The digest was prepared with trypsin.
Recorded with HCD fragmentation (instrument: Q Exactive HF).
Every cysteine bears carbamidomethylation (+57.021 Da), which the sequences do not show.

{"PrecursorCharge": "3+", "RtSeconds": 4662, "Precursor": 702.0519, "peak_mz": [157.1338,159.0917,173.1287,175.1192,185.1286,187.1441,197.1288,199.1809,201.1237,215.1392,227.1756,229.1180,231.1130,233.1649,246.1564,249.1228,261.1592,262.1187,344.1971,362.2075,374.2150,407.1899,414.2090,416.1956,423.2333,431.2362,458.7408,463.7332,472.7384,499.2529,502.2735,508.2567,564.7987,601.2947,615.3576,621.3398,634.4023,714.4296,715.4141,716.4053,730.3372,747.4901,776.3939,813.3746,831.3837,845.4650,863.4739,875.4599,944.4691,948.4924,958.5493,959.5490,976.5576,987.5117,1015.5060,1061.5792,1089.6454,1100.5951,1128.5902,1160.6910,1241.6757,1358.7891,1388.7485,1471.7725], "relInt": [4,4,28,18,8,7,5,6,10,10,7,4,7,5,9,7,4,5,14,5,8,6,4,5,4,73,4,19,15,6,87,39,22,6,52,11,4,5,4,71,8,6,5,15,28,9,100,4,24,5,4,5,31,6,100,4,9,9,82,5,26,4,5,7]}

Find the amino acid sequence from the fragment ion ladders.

The neutral mass is 2103.134 Da for the 3+ precursor at m/z 702.0519.

With water plus a proton (19.018) as the starting point, the y ladder from the C-terminus reads:
y1 175.1192: +156.1014 = R
y2 246.1564: +71.0372 = A
y3 374.2150: +128.0586 = Q
y4 431.2362: +57.0212 = G
y5 502.2735: +71.0373 = A
y6 615.3576: +113.0841 = L/I
y7 716.4053: +101.0477 = T
y8 863.4739: +147.0686 = F
y9 976.5576: +113.0837 = L/I
y10 1089.6454: +113.0878 = L/I
Mass difference, last y ion to MH+: 1014.50 = a stretch of undetermined residues

In the b series, reading runs from the N-terminus and begins at a proton (1.007):
b? 601.2947: +600.2874 = a stretch of undetermined residues
b? 730.3372: +129.0425 = E
b? 831.3837: +101.0465 = T
b? 944.4691: +113.0854 = L/I
b? 1015.5060: +71.0369 = A
b? 1128.5902: +113.0842 = L/I
b? 1241.6757: +113.0855 = L/I
b? 1388.7485: +147.0728 = F

Partial sequence: <600.2874>ETLALLFTLAGQAR. Read L as L or I.

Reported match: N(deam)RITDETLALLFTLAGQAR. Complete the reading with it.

N(deam)RITD weighs 600.287, for the gap of 600.2874.
Its calculated mass is 2103.132 Da, and the precursor gives 2103.134.

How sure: 95%
Peak labels: 157.1338 internal LA-CO; 175.1192 y1+; 185.1286 internal LA; 187.1441 internal IT-CO; 197.1288 internal IT-H2O; 199.1809 internal LL-CO; 215.1392 internal IT; 227.1756 internal LL; 231.1130 internal FT-H2O; 233.1649 internal LF-CO; 246.1564 y2+; 249.1228 internal FT; 261.1592 internal LF; 344.1971 internal LFT-H2O; 362.2075 internal LFT; 374.2150 y3+; 407.1899 b7-H2O++; 414.2090 y4-NH3+; 416.1956 b7++; 423.2333 y8-H2O++; 431.2362 y4+; 463.7332 b8-H2O++; 472.7384 b8++; 499.2529 b9-H2O++; 502.2735 y5+; 508.2567 b9++; 564.7987 b10++; 601.2947 b5+; 615.3576 y6+; 621.3398 b11++; 716.4053 y7+; 730.3372 b6+; 813.3746 b7-H2O+; 831.3837 b7+; 845.4650 y8-H2O+; 863.4739 y8+; 944.4691 b8+; 958.5493 y9-H2O+; 959.5490 y9-H2O+ isotope; 976.5576 y9+; 987.5117 a9+; 1015.5060 b9+; 1089.6454 y10+; 1100.5951 a10+; 1128.5902 b10+; 1241.6757 b11+; 1388.7485 b12+; 1471.7725 b13-H2O+